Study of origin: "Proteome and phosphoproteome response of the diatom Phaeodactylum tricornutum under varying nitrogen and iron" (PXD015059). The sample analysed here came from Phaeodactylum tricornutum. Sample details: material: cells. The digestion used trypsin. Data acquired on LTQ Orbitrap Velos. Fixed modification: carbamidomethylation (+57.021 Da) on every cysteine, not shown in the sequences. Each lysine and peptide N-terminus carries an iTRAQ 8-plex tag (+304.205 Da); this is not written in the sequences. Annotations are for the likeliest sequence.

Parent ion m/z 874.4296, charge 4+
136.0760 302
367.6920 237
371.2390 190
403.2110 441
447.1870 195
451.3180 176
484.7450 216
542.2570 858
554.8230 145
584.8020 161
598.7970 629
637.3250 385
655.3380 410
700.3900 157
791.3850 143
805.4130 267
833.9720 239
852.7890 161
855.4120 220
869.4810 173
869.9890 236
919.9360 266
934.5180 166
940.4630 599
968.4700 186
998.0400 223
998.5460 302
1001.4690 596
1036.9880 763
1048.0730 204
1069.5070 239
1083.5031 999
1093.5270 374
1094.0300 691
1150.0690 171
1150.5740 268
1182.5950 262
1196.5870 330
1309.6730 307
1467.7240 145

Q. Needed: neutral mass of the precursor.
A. Taking the proton mass 1.00728 off the m/z and then multiplying by 4 gives 3493.689 Da.

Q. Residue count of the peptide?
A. 28 residues in total.

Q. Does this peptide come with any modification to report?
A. The answer is yes: oxidation on M2 and deamidation on Q20.

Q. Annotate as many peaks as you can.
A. {"1083.5031": "b7", "1036.9880": "y18(2+)", "1094.0300": "y19(2+) isotope", "940.4630": "y8", "1001.4690": "y17(2+)", "637.3250": "b3", "1093.5270": "y19(2+)", "1196.5870": "b8", "1309.6730": "b9", "136.0760": "imm. Y", "1150.5740": "y20(2+) isotope", "805.4130": "b5", "919.9360": "y16(2+)", "1182.5950": "y10", "1069.5070": "y9", "855.4120": "y15(2+)", "447.1870": "int PAYD", "371.2390": "y3", "968.4700": "b6", "1150.0690": "y20(2+)", "1467.7240": "y13", "791.3850": "y14(2+)"}

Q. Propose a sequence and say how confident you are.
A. AM[Oxidation]NPAYDILIAYEQNGEVLQ[Deamidated]PDHGYPVR
Probability correct: 0.98
Runners-up: nothing close

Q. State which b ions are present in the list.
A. b3, b5, b6, b7, b8 and b9.

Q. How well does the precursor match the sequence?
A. The calculated value is m/z 874.4355, and the resulting error is -6.8 ppm.